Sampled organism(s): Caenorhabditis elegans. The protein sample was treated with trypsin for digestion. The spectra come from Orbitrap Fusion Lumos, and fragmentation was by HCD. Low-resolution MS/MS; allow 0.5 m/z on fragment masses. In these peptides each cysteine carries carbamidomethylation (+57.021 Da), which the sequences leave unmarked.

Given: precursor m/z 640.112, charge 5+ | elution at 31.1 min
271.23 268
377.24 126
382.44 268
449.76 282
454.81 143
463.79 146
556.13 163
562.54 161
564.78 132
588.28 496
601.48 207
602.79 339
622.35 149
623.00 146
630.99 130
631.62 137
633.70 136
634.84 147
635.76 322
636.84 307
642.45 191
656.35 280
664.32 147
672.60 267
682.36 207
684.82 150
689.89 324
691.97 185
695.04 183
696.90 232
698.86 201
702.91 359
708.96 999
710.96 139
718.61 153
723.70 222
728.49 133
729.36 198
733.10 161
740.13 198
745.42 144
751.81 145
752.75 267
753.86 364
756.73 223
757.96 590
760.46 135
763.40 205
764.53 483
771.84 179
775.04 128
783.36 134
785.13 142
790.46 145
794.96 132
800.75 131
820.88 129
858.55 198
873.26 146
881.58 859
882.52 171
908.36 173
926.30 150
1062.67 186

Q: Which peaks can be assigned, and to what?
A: 656.35 is y5 | 764.53 is y12(2+) | 881.58 is y14(2+) +PH | 588.28 is y14(3+) | 689.89 is y17(3+) +TGF | 1062.67 is y18(2+) +G | 708.96 is y18(3+) | 763.40 is b7 | 382.44 is b7(2+) | 463.79 is b8(2+) +Y | 718.61 is b13(2+) | 745.42 is b7-H2O | 908.36 is b8-H2O | 757.96 is y19(3+) or b14-H2O(2+)

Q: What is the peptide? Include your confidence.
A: HQHTDGSYFGTGFPHMLFFVHPDLRPR
ID confidence: firm

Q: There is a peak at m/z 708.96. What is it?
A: It is y18(3+) at m/z 708.96: the last 18 residues (GTGFPHMLFFVHPDLRPR), charge 3+.

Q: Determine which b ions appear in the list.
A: b7, b8 and b13.

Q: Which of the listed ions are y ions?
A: y5, y12, y14, y17 and y18.